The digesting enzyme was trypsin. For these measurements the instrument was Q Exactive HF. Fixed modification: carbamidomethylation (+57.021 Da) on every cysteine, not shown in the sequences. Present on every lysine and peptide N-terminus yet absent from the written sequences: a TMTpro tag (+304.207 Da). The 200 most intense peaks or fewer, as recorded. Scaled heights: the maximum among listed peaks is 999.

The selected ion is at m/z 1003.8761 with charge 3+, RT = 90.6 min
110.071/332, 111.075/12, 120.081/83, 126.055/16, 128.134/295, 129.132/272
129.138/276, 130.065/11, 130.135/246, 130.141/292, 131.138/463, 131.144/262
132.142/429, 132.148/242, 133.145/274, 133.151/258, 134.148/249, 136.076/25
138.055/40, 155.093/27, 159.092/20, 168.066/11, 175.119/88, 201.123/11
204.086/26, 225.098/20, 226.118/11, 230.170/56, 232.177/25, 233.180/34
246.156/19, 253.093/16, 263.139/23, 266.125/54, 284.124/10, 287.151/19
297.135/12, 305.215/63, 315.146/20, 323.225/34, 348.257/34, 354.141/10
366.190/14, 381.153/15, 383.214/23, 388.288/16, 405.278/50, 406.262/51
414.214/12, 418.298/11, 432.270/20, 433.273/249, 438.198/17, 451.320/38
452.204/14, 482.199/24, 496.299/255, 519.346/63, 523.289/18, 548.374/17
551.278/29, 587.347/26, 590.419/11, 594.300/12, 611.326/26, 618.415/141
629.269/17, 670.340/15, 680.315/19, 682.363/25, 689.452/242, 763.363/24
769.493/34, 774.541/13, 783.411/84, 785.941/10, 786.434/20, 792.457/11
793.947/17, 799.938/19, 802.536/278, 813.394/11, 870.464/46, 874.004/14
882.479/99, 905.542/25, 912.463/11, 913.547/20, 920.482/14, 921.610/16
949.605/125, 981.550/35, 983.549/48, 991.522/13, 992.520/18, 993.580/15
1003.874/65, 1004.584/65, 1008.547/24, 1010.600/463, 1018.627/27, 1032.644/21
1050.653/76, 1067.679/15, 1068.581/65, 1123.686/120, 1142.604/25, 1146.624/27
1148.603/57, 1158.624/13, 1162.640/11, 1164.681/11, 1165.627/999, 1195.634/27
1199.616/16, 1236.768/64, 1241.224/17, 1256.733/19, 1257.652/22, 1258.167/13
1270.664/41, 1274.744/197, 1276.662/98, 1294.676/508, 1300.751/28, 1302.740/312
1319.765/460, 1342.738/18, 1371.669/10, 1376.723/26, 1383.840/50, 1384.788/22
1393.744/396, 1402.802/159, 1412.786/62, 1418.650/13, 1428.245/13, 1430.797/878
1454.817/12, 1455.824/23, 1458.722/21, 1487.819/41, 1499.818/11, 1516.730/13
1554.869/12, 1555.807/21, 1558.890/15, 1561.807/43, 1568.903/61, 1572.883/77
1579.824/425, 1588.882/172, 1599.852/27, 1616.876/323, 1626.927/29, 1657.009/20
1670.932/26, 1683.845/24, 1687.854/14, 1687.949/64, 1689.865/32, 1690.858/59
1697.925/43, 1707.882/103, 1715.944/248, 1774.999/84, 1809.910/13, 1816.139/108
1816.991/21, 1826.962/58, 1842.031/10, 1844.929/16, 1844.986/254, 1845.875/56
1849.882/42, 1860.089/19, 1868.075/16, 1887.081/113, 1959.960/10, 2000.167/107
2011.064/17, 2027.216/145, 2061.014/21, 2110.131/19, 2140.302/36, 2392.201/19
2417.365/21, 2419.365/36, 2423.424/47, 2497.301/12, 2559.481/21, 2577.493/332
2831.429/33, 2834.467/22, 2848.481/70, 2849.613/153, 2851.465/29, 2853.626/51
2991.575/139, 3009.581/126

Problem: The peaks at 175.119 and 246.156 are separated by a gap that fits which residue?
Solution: gap=71.037; residue=alanine (A); residue mass=71.037

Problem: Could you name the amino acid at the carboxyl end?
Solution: Arginine (R)

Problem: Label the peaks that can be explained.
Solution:
y1+: 175.119
y2+: 246.156
y3+: 383.214
y4+: 496.299
y5+: 611.326
y6+: 682.363
y7+: 783.411
y8+: 882.479
y9+: 981.550
y10+: 1068.581
y11+: 1165.627
y12+: 1294.676
y13+: 1393.744
y14+: 1579.824
y15+: 1707.882
y16+: 1844.929
y17+: 1959.960
y18+: 2061.014
y21+: 2392.201
b1+: 406.262
b2+: 519.346
b3+: 618.415
b4+: 689.452
b5+: 802.536
b6+: 949.605
b7+: 1050.653
b9+: 1302.740
b10+: 1430.797
b11+: 1616.876
b12+: 1715.944
b13+: 1844.986
y3-NH3+: 366.190
y5-NH3+: 594.300
y11-NH3+: 1148.603
y12-H2O+: 1276.662
y13-NH3+: 1376.723
y14-H2O+: 1561.807
y15-H2O+: 1689.865
y15-NH3+: 1690.858
b7-H2O+: 1032.644
b10-H2O+: 1412.786
b11-NH3+: 1599.852
b11-H2O++: 799.938
b12-H2O+: 1697.925
b13-H2O+: 1826.962
b15-H2O+: 2011.064
b16-H2O+: 2110.131
b20-NH3+: 2497.301
a3+: 590.419
a5+: 774.541
a6+: 921.610
a9+: 1274.744
a10+: 1402.802
a11+: 1588.882
a12+: 1687.949
a13+: 1816.991
precursor+++: 1003.874
internal VT: 201.123
internal DH-CO: 225.098
internal DH: 253.093
internal HQ: 266.125
internal QW-CO: 287.151
internal QW: 315.146
internal TDH: 354.141
internal DHQ: 381.153
internal QWV: 414.214
internal HQW: 452.204
internal TDHQ: 482.199
imm(H): 110.071
imm(F): 120.081
imm(W): 159.092
intact tag: 305.215
tag reporter: 128.134
tag reporter: 129.132
tag reporter: 129.138
tag reporter: 130.135
tag reporter: 130.141
tag reporter: 131.138
tag reporter: 131.144
tag reporter: 132.142
tag reporter: 132.148
tag reporter: 133.145
tag reporter: 133.151
tag reporter: 134.148
imm(H) isotope: 111.075

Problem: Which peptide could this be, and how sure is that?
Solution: {"TLVALFTDHQWVEPSVVTADLHAR": "99%"}

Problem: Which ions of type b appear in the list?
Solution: b1, b2, b3, b4, b5, b6, b7, b9, b10, b11, b12 and b13.

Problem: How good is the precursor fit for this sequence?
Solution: With a calculated m/z of 1003.8754, the error comes to +0.7 ppm.